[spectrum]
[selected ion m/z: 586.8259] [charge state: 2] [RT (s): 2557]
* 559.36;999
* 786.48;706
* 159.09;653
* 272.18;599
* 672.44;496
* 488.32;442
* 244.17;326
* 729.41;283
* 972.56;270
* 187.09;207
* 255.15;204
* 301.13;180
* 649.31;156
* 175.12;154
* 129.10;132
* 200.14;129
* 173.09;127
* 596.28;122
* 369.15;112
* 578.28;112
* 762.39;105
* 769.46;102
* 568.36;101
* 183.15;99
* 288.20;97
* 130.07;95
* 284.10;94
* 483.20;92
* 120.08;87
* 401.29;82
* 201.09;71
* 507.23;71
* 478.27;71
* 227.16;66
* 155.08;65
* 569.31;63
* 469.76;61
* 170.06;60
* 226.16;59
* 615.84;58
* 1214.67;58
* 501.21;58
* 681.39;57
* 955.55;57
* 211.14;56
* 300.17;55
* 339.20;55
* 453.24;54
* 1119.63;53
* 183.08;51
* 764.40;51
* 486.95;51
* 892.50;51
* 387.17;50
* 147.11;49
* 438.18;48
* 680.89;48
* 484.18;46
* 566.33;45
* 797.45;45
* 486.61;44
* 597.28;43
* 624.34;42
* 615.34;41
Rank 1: EAWNLASILR
Confidence: 99%
Other candidates: n/a
Modified residues: none
Molecular formula: C53H85N15O15
Calculated monoisotopic mass: 1171.6350 Da
Precursor error: +2.0 ppm
Explained intensity: 54%
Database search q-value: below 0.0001
Source protein: Ribonuclease R (rnr, B2UQL2)
Residues: 417-426
Organism: Akkermansia muciniphila
Precursor neutral mass: 1171.637 Da
Ion assignments:
y5 559.36
y7 786.48
imm(W) 159.09
y6 672.44
y4 488.32
y8 972.56
internal WN 301.13
y1 175.12
a2 173.09
b5-H2O 596.28
b3-H2O 369.15
y7-NH3 769.46
y2 288.20
b4-H2O 483.20
y3 401.29
b2 201.09
y8-NH3²⁺ 478.27
b4 501.21
b2-H2O 183.08
b3 387.17
b4-NH3 484.18

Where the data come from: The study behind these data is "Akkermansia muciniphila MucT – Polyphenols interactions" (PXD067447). In terms of species, the sample is from Akkermansia muciniphila ATCC BAA-835. The sample: strain: MucT (ATCC BAA-835); material: cells; medium: basal medium; treatment: vehicle control; time: 12 h. Proteolysis was carried out with trypsin. Spectra were acquired by HCD fragmentation; the instrument was Orbitrap Exploris 480.